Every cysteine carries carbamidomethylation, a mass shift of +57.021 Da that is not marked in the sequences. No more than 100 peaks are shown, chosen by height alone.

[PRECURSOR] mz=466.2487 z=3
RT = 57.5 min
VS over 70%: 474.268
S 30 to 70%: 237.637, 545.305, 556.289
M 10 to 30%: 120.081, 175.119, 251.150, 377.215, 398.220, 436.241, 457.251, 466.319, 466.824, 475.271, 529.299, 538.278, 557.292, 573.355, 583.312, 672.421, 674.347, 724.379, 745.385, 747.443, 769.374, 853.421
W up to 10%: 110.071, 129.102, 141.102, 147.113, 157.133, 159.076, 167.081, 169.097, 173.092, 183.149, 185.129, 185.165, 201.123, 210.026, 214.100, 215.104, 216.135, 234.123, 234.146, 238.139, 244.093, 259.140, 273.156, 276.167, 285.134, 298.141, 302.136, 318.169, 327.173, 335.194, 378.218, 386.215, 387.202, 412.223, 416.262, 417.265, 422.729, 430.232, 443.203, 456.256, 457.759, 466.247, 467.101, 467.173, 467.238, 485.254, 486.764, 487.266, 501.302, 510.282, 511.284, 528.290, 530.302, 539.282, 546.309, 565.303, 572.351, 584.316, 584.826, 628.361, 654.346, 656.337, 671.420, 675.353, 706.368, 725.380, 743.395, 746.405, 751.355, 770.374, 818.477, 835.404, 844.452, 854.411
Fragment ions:
147.11,y1 +K
234.15,y2 +S
335.19,y3 +T
436.24,y4 +T
583.31,y5 +F
654.35,y6 +A
769.37,y7 +D
430.23,b4
529.30,b5 +V
743.40,b7 +VD
129.10,y1-H2O
216.14,y2-H2O
318.17,y3-NH3
565.30,y5-H2O
412.22,b4-H2O
511.28,b5-H2O
501.30,a5
466.25,parent+++
120.08,immonium F
530.30,b5 M+1
584.32,y5 M+1
770.37,y7 M+1
Best match: KTAEVVDAFTTSK [99%]
PTMs: none; Formula: C61H101N15O22; Error: -0.2 ppm; Explained intensity: 18%; Cleavages seen: 9 of 12; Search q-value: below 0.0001; Species: Mycobacterium tuberculosis; Measured neutral mass: 1395.724 Da; Order not shown by the fragments: K1-E4

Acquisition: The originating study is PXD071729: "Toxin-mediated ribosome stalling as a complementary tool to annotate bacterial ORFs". Material from Mycobacterium tuberculosis H37Rv was analysed. For digestion, trypsin was used. Data acquired on Orbitrap Eclipse.